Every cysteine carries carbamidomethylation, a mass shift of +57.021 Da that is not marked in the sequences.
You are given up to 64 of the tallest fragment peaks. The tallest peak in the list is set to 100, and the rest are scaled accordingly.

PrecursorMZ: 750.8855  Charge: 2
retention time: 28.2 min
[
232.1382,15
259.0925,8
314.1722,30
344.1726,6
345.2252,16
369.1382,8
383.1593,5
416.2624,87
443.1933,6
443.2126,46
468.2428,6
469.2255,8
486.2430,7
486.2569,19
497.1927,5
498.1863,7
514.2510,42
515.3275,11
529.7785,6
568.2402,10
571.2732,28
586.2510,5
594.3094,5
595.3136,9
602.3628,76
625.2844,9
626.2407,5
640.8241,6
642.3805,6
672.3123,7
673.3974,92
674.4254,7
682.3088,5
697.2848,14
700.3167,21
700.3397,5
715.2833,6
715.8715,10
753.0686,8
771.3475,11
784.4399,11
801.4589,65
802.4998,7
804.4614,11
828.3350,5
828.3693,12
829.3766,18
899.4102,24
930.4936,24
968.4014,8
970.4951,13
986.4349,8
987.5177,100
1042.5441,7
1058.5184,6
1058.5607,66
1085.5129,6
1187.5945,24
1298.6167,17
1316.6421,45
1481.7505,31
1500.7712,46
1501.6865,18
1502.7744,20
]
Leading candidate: ALEEAGEQASVALGR
Match confidence: almost certain
PTMs: none
Chemical formula: C62H105N19O24
Precursor error: -1.0 ppm
Explained intensity: 76%
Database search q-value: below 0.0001
Source protein: Uncharacterized protein (CCNA_03357, A0A0H3CD23)
Location: 79-93
Taxon: Caulobacter vibrioides
Order taken from the database: A1-L2, G14-R15
Peak assignments: 232.1382 y2 | 345.2252 y3 | 416.2624 y4 | 515.3275 y5 | 602.3628 y6 | 673.3974 y7 | 801.4589 y8 | 930.4936 y9 | 987.5177 y10 | 1058.5607 y11 | 529.7785 y11^2 | 1187.5945 y12 | 594.3094 y12^2 | 1316.6421 y13 | 314.1722 b3 | 443.2126 b4 | 514.2510 b5 | 571.2732 b6 | 700.3167 b7 | 828.3693 b8 | 899.4102 b9 | 986.4349 b10 | 1085.5129 b11 | 784.4399 y8-NH3 | 970.4951 y10-NH3 | 1298.6167 y13-H2O | 682.3088 b7-H2O | 486.2569 a5 | 1500.7712 prec | 259.0925 internal EE

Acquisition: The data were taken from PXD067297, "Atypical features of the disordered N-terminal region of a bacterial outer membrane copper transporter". Sample source (organism): Caulobacter vibrioides NA1000. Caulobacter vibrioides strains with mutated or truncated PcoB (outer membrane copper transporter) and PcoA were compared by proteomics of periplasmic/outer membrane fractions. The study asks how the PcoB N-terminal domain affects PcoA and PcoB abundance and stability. Recorded for this sample: strain: NA1000; medium: PYE. Protein digestion was performed with trypsin. Spectra were acquired on timsTOF Pro.